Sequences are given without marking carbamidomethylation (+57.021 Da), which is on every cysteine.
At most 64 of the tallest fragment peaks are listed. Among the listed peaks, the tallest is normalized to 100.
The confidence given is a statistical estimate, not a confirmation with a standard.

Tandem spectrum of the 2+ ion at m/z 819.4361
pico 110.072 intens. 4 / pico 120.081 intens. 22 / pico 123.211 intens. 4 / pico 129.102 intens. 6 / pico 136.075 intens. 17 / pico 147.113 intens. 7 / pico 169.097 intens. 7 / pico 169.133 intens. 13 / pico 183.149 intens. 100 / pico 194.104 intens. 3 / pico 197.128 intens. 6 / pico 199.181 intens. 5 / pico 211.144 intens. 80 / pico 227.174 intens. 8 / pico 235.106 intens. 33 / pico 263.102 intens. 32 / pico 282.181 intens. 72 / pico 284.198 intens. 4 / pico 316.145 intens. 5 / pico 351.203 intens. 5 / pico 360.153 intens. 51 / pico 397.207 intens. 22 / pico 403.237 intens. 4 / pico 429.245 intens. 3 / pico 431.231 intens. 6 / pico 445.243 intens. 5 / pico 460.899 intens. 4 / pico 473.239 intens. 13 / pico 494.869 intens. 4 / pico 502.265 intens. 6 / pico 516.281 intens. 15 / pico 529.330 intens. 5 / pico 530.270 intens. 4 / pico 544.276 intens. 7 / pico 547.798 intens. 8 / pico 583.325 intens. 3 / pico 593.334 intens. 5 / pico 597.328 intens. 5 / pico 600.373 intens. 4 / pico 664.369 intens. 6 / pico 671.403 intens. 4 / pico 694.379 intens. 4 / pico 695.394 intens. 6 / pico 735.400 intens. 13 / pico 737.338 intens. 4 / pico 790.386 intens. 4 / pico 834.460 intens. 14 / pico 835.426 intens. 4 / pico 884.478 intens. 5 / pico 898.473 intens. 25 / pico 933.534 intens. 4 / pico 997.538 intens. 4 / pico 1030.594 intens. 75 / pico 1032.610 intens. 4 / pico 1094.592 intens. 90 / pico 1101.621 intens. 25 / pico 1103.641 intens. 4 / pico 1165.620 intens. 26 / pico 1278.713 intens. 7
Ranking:
* DFPIAPVYAASM[Oxidation]VLK | firm
Theoretical neutral mass: 1636.8535 Da; Precursor mass error: +2.6 ppm; Bonds covered: 10 of 14; Species: Homo sapiens; Residues whose order the peaks leave open: D1-F2, S11-L14
Fragment assignments: y1+ 147.11; y5+ 593.33; y6+ 664.37; y7+ 735.40; y8+ 898.47; y9+ 997.54; y10+ 1094.59; y10++ 547.80; y11+ 1165.62; y12+ 1278.71; b2+ 263.10; b3+ 360.15; b4+ 473.24; b5+ 544.28; y1-H2O+ 129.10; y5-CH4SO+ 529.33; y6-CH4SO+ 600.37; y9-CH4SO+ 933.53; y10-CH4SO+ 1030.59; a2+ 235.11; a4+ 445.24; a5+ 516.28; internal PIA 282.18; internal APVY 431.23; internal PVYAA 502.27; imm(F) 120.08; imm(Y) 136.08

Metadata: Derived from Homo sapiens. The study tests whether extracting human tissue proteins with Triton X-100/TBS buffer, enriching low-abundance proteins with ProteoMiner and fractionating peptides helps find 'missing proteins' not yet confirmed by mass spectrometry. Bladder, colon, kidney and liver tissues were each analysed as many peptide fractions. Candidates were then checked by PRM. Sample conditions: material: liver tissue; method: LC-MS/MS, Q Exactive HF. Fragmented using HCD.